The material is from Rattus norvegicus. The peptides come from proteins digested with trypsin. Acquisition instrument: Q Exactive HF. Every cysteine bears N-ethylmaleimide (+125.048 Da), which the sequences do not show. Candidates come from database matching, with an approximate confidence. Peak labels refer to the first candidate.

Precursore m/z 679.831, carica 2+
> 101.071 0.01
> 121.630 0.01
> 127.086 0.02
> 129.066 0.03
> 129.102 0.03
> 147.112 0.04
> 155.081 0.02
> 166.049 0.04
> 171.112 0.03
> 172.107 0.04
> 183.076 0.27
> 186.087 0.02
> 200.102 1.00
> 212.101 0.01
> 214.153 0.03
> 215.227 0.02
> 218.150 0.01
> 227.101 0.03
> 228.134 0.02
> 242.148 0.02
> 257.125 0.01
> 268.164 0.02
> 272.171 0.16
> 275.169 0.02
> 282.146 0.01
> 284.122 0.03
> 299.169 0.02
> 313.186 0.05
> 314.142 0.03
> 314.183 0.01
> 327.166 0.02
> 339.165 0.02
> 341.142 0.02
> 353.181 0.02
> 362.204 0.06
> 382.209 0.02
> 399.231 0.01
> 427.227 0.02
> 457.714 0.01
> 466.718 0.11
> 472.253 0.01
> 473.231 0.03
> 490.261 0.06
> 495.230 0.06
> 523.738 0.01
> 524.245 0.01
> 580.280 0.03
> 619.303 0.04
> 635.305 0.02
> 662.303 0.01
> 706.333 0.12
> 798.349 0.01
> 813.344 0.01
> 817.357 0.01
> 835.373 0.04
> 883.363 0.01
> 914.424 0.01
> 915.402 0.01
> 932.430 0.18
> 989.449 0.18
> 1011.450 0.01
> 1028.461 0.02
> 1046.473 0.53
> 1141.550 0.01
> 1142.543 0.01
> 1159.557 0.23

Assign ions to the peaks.
147.112 -> y1 +K | 218.150 -> y2 +A | 275.169 -> y3 +G | 362.204 -> y4 +S | 490.261 -> y5 +Q | 619.303 -> y6 +E | 706.333 -> y7 +S | 835.373 -> y8 +E | 932.430 -> y9 +P | 466.718 -> y9++ | 989.449 -> y10 +G | 495.230 -> y10++ | 1046.473 -> y11 +G | 523.738 -> y11++ | 1159.557 -> y12 +I | 580.280 -> y12++ | 200.102 -> b2 +AQ | 313.186 -> b3 +I | 427.227 -> b5 +GG | 129.102 -> y1-H2O | 472.253 -> y5-H2O | 473.231 -> y5-NH3 | 817.357 -> y8-H2O | 914.424 -> y9-H2O | 915.402 -> y9-NH3 | 457.714 -> y9-H2O++ | 1028.461 -> y11-H2O | 1141.550 -> y12-H2O | 183.076 -> b2-NH3 | 353.181 -> b4-NH3 | 172.107 -> a2 | 399.231 -> a5 | 127.086 -> int GP-CO | 129.066 -> int GA | 155.081 -> int GP | 171.112 -> int IG | 212.101 -> int GGP | 214.153 -> int QI-CO | 227.101 -> int PE | 228.134 -> int IGG | 242.148 -> int QI | 284.122 -> int GPE | 299.169 -> int QIG | 341.142 -> int GGPE | 101.071 -> imm(Q) | 1142.543 -> y12-H2O 13C

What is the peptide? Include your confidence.
1. AQIGGPESEQSGAK (99%)

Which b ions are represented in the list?
b2, b3 and b5.

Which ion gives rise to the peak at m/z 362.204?
mz=362.204; ion=y4; description=the last 4 residues (SGAK), charge 1+

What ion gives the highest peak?
The ion b2 gives the peak at m/z 200.102; it corresponds to the first 2 residues (AQ), charge 1+.